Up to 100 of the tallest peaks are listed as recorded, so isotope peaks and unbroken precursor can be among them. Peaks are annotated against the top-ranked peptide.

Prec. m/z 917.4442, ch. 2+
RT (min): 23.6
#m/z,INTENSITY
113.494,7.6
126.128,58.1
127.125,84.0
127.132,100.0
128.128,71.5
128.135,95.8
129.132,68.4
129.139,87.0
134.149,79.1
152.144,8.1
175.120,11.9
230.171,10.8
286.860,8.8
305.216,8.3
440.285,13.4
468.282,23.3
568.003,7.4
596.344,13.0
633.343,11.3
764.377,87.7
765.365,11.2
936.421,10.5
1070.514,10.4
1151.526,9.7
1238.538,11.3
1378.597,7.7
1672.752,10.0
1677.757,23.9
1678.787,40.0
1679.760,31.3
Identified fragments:
- 126.128: reporter ion
- 127.125: reporter ion
- 127.132: reporter ion
- 128.128: reporter ion
- 128.135: reporter ion
- 129.132: reporter ion
- 129.139: reporter ion
- 134.149: reporter ion
- 175.120: y1
- 305.216: cleaved tag
- 440.285: a1
- 468.282: b1
- 596.344: b2
- 633.343: y6
- 764.377: y7
- 936.421: y9
- 1070.514: b7
- 1151.526: y11
- 1238.538: y12
Call: (tmtpro)-YQSSQGDMGVSQSR (prob. 99%)
Mods: a TMTpro tag on the N-terminus; Molecular formula: C68[13C]7H121N21[15N]2O28S; Mass error: +4.9 ppm; Cleavages seen: 7 of 13; From protein: Protein TANC2 (Tanc2, A2A690); Neutral mass: 1832.874 Da

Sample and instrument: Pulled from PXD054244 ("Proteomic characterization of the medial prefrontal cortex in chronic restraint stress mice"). The specimen is from Mus musculus. The sample: material: medial prefrontal cortex. The protease here was trypsin. The peptides were measured on Orbitrap Fusion Lumos.